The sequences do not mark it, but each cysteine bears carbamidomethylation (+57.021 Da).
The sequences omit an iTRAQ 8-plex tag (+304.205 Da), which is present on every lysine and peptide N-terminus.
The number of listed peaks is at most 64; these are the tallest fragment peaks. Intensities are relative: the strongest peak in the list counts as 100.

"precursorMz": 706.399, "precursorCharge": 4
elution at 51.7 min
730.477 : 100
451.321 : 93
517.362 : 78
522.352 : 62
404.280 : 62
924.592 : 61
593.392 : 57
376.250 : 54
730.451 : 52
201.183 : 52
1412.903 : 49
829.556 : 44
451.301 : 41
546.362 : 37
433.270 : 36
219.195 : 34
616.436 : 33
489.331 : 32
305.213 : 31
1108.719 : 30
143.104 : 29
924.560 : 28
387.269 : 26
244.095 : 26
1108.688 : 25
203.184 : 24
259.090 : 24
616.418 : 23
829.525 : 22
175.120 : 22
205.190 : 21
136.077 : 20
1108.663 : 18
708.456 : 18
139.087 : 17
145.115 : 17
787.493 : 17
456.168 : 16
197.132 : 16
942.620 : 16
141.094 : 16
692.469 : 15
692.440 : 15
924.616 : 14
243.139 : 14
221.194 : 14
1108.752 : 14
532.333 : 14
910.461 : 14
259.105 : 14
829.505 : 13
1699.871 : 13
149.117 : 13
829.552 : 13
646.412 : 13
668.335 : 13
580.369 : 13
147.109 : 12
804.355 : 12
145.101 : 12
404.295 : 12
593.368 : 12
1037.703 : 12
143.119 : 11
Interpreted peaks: 305.213 (intact tag), 404.280 (b1), 451.321 (y1), 517.362 (b2), 522.352 (y2), 593.392 (y3), 616.436 (b3), 692.469 (y4), 730.477 (b4), 829.552 (b5), 924.616 (b6-H2O), 942.620 (b6)
Suggested sequence: VLVNVLTSDQTEDVLEAVAAK
Certainty: 99%
Other candidates: nothing close
Bond coverage: 10 of 20; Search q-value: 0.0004; From protein: Sorting nexin-17 (SNX17, A0ABI7X699); Order not fixed by the main ion series: T7-A17

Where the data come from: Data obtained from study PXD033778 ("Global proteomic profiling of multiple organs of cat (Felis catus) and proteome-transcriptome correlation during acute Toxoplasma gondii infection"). Taxonomy: Felis catus. Sample details: time: 7 days post-infection. For digestion, trypsin was used. For these measurements the instrument was TripleTOF 5600.